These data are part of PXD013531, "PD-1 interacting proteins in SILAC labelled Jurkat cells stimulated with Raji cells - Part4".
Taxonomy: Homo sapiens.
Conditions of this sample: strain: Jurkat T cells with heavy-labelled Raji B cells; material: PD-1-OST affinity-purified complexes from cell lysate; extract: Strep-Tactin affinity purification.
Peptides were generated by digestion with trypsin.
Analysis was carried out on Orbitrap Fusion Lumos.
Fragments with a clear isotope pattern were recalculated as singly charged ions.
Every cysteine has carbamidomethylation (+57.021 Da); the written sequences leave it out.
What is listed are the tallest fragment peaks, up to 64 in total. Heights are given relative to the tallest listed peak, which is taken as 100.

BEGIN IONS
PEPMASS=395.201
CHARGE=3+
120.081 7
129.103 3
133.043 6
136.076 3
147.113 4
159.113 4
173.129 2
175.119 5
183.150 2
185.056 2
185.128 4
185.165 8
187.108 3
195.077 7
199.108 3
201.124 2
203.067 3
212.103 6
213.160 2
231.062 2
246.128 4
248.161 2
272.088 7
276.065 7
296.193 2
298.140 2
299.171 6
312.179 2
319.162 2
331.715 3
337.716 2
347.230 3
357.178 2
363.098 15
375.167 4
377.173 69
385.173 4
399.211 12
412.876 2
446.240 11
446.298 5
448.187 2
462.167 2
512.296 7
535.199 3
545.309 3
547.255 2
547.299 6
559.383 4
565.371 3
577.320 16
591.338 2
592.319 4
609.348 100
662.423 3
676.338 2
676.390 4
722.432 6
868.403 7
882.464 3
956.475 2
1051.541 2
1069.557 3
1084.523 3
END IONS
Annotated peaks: y5 609.35, internal SDC 363.10, y3 399.21, y4 512.30, y6 722.43, immonium C(cam) 133.04, y1 175.12, y5-NH3 592.32, a2 159.11, y9 1084.52, b2 187.11, y7 882.46, b4 462.17, y2 312.18, y5-H2O 591.34
Likeliest peptide: VSDCIPLSHR
Probability: 0.99
Mods: only the fixed ones | Chemical formula: C49H82N16O16S | Monoisotopic mass: 1182.5815 Da | Bonds covered: 9 of 9 | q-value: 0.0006 | Source protein: Unconventional myosin-Ig (MYO1G, B0I1T2) | Species: Homo sapiens | Neutral mass: 1182.581 Da